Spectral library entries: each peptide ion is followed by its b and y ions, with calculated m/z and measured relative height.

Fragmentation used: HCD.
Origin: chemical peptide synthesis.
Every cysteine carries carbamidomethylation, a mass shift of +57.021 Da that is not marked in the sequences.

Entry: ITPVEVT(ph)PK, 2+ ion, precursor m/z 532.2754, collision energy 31
147.113 4 y1
215.139 25 b2
244.166 24 y2
425.210 100 y7²⁺
475.733 8 y8²⁺
524.248 5 y4
653.291 29 y5
849.412 64 y7
950.459 4 y8

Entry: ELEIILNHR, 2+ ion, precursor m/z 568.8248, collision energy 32
175.119 18 y1
243.134 45 b2
270.156 2 y4²⁺
312.178 13 y2
326.698 9 y5²⁺
372.177 39 b3
383.240 9 y6²⁺
426.221 37 y3
447.761 9 y7²⁺
485.261 10 b4
504.303 5 y8²⁺
539.305 88 y4
598.345 2 b5
652.389 100 y5
765.473 49 y6
894.516 47 y7
1007.600 1 y8

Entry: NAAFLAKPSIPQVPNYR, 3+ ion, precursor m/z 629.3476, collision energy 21
186.087 28 b2
257.124 26 b3
275.143 5 y4²⁺
324.677 1 y5²⁺
338.182 2 y2
404.193 13 b4
437.233 100 y7²⁺
507.293 2 b10²⁺
517.277 8 b5
549.278 31 y4
585.817 5 y10²⁺
588.314 7 b6
619.848 4 b12²⁺
648.346 8 y5
649.864 7 y11²⁺
669.382 4 b13²⁺
685.383 23 y12²⁺
716.409 2 b7
741.925 33 y13²⁺
776.405 5 y6
815.459 54 y14²⁺
850.978 37 y15²⁺
873.458 24 y7
886.496 1 y16²⁺
900.494 5 b9
1013.578 35 b10
1170.627 4 y10